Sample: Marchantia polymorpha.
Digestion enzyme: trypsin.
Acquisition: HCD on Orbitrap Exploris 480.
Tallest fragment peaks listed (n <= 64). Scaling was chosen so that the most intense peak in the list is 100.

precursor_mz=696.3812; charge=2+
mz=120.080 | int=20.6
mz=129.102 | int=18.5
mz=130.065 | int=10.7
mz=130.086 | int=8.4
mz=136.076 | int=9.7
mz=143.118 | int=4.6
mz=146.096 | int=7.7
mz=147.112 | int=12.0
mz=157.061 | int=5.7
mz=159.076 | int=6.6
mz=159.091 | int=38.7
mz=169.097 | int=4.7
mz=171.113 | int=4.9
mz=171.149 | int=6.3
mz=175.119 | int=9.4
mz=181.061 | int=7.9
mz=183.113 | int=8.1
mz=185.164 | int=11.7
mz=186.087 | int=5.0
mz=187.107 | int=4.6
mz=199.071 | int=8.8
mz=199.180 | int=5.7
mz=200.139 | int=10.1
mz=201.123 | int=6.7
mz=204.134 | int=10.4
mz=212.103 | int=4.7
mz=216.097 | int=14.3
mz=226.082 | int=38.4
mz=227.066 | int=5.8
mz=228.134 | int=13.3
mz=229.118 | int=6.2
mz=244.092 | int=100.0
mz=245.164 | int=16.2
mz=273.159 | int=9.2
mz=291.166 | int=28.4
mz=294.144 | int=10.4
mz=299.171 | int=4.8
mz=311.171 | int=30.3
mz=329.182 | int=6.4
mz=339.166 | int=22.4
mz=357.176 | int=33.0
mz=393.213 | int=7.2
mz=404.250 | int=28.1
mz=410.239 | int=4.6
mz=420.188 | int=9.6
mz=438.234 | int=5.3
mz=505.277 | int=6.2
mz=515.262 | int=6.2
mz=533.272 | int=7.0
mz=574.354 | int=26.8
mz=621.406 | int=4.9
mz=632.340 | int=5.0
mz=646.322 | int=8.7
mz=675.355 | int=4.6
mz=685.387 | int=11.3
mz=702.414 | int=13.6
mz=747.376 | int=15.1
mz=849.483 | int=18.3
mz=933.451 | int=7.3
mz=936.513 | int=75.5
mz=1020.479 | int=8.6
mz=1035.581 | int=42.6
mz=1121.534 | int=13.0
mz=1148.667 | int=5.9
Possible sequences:
  ENIVSFQGILSGK (99%)
Mods: none
Formula: C62H102N16O20
Monoisotopic mass: 1390.7456 Da
Error: +1.6 ppm
Intensity explained: 68%
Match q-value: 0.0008
Observed mass: 1390.748 Da
Order not shown by the fragments: E1-N2, G8-I9
Marked peaks:
immonium F	120.080
y1-H2O	129.102
y1-NH3	130.086
GI-CO internal	143.118
y1	147.112
GI internal	171.113
LS-H2O internal	183.113
QG internal	186.087
y2-NH3	187.107
NI-CO internal	200.139
LS internal	201.123
y2	204.134
a2	216.097
b2-H2O	226.082
b2-NH3	227.066
NI internal	228.134
b2	244.092
y3-H2O	273.159
y3	291.166
QGI internal	299.171
a3	329.182
b3-H2O	339.166
b3	357.176
y4	404.250
SFQG internal	420.188
b4-H2O	438.234
y6	574.354
y7-NH3	685.387
y7	702.414
y8	849.483
y9	936.513
y10	1035.581
y11	1148.667